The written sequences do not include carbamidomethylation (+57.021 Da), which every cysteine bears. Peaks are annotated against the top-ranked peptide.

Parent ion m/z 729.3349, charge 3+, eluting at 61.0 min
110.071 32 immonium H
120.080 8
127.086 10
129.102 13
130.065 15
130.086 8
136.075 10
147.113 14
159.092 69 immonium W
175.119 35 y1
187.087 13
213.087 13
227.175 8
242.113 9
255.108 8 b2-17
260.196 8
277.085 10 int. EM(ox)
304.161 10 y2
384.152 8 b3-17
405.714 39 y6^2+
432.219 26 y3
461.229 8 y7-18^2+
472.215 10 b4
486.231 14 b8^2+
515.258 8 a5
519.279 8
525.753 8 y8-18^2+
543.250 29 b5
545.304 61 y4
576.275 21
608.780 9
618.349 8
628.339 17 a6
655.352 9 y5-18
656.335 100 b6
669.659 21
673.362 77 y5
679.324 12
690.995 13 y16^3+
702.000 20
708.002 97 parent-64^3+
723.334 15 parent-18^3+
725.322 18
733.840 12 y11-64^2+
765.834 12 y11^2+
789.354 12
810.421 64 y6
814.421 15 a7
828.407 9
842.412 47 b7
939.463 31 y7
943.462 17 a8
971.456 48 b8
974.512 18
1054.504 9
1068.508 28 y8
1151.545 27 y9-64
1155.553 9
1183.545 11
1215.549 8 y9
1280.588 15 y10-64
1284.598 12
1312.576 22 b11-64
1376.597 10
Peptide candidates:
  DREAALWEM(ox)EEHQLQER: 99%
Modifications: oxidation on M9
Elemental formula: C91H140N28O33S
Theoretical neutral mass: 2184.9858 Da
Mass error: -1.4 ppm
Intensity explained: 76%
Cleavages seen: 14 of 16
From protein: Serine/threonine-protein kinase 10 (STK10, O94804)
Location: 738-754
Species: Homo sapiens
Measured neutral mass: 2184.983 Da
Order taken from the database: R2-A4

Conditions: The material is from Homo sapiens. Recorded for this sample: clinical group: histologically normal; time: adult; material: CD8+ T cells; extract: SDS-PAGE gel protein fractionation; method: gel fractionation, LTQ Orbitrap Elite; fraction: 07. Digestion protease: trypsin. Dissociation method: HCD.